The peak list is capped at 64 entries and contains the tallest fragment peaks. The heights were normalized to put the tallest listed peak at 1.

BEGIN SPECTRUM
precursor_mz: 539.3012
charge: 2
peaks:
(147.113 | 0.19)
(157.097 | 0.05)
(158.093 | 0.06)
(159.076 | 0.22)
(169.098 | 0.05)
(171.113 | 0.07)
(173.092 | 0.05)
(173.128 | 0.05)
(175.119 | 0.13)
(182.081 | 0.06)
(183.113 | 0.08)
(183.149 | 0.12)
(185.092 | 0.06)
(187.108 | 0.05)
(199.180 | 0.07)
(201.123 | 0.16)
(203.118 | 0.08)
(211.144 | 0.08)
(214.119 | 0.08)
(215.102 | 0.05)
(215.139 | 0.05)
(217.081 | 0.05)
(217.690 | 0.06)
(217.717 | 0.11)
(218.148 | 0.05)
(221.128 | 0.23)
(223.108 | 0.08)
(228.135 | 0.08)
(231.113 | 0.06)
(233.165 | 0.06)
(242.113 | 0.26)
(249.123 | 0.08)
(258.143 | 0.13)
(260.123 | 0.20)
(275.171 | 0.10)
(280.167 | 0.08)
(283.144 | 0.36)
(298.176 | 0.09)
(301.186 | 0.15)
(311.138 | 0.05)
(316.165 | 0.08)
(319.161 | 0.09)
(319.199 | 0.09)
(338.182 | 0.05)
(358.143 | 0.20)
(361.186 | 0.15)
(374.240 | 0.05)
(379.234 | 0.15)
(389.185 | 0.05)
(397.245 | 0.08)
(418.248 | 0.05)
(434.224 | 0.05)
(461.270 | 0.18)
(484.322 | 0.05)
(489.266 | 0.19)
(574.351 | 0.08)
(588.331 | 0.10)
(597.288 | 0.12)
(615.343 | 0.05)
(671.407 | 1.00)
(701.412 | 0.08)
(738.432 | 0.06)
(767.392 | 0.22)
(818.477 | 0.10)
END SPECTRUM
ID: ASTIPPHVQK (70%); SLPVGYNISK (5%)
The fragments do not clearly separate these candidates.
Interpreted peaks (first sequence):
y1: 147.11
b2: 159.08
b3-H2O: 242.11
y2-NH3: 258.14
b3: 260.12
y2: 275.17
y3: 374.24

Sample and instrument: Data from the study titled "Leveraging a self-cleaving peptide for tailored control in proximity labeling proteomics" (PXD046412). organism=Homo sapiens. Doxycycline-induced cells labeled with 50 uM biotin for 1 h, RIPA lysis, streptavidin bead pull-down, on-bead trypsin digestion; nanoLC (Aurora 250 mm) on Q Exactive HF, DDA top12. Sample conditions: material: cells; extract: streptavidin pull-down of biotinylated proteins. Protein digestion was performed with trypsin. Tandem mass spectra were obtained on Q Exactive HF. The peak lists were processed by MaxQuant, which moves fragments of known charge to their 1+ m/z.